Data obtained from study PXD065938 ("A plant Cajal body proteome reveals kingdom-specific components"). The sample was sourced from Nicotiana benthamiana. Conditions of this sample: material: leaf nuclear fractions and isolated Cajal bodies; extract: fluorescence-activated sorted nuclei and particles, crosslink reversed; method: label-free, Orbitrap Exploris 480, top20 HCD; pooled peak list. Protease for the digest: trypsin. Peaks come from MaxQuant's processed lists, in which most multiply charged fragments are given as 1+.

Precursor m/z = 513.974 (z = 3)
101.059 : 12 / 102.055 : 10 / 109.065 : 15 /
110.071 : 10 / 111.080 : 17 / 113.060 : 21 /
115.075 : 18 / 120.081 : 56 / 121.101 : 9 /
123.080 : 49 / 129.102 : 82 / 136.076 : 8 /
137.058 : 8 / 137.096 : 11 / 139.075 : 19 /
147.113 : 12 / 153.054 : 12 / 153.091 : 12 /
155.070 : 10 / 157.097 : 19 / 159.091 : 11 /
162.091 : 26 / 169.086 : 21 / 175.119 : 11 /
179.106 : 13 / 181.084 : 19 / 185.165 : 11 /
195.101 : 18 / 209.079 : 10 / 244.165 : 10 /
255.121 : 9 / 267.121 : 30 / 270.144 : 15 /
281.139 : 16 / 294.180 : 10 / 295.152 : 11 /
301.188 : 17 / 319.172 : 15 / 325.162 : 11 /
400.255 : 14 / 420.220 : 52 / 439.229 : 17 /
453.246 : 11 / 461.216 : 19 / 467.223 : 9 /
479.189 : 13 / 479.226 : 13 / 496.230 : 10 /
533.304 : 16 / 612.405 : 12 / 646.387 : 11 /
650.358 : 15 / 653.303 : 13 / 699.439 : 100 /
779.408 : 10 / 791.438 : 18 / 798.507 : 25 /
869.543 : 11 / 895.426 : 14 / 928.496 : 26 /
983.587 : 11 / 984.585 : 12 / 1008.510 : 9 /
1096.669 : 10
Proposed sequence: GVTSVINAVSVIVGPK (99%)
Modifications: none; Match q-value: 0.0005
Peaks accounted for:
699.439,y7
129.102,a2
798.507,y8
157.097,b2
301.188,y3
400.255,y4
147.113,y1
984.585,y10 isotope
612.405,y6
869.543,y9
983.587,y10
244.165,y2
1096.669,y11